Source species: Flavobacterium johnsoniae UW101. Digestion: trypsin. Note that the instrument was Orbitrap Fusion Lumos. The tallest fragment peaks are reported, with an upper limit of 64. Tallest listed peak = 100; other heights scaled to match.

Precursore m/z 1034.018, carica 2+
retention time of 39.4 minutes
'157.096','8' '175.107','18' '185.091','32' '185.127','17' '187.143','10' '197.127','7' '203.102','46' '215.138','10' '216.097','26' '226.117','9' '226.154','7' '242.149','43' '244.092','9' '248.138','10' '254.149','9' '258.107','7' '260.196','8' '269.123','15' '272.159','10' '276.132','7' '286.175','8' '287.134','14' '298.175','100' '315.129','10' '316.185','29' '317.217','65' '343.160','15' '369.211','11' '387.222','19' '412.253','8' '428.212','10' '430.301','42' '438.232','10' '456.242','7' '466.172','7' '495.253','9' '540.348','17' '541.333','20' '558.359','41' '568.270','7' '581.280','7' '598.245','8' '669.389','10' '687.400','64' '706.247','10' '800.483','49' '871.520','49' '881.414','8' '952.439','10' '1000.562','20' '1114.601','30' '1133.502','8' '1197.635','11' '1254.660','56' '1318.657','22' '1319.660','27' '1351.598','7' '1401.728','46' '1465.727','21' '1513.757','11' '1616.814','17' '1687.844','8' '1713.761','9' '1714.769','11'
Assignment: TTIASQFGM(ox)NEALEQLGIK - confident, 99%
Mods: oxidation on M9
Elemental formula: C89H147N23O31S
Calculated monoisotopic mass: 2066.0354 Da
Share of listed intensity explained: 86%
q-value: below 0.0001
Source protein: aldehyde dehydrogenase (NAD(+)) (Fjoh_1225, A5FKL2)
Position in protein: 2-20
Protein's organism: Flavobacterium johnsoniae
Measured neutral mass: 2066.021 Da
Stretches of unproven order: S5-Q6, G8-M9, I18-K19
Annotated peaks:
* 175.11 = a2
* 185.09 = b2-H2O
* 185.13 = internal IA
* 187.14 = internal TI-CO
* 197.13 = internal TI-H2O
* 203.10 = b2
* 215.14 = internal TI
* 216.10 = internal SQ
* 242.15 = internal QL
* 244.09 = internal NE
* 248.14 = internal QF-CO
* 254.15 = internal IAS-H2O
* 258.11 = internal EQ
* 260.20 = y2
* 269.12 = internal ASQ-H2O
* 272.16 = internal IAS
* 276.13 = internal QF
* 286.18 = internal TIA
* 287.13 = internal ASQ
* 298.18 = b3-H2O
* 315.13 = internal NEA
* 316.19 = b3
* 317.22 = y3
* 369.21 = b4-H2O
* 387.22 = b4
* 412.25 = internal QLGI
* 428.21 = internal NEAL
* 430.30 = y4
* 456.24 = b5-H2O
* 466.17 = internal FGM(ox)N
* 541.33 = y5-NH3
* 558.36 = y5
* 669.39 = y6-H2O
* 687.40 = y6
* 800.48 = y7
* 871.52 = y8
* 1000.56 = y9
* 1114.60 = y10
* 1197.64 = y11-CH4SO
* 1254.66 = y12-CH4SO
* 1318.66 = y12
* 1319.66 = y12+i
* 1401.73 = y13-CH4SO
* 1465.73 = y13
* 1616.81 = y15-CH4SO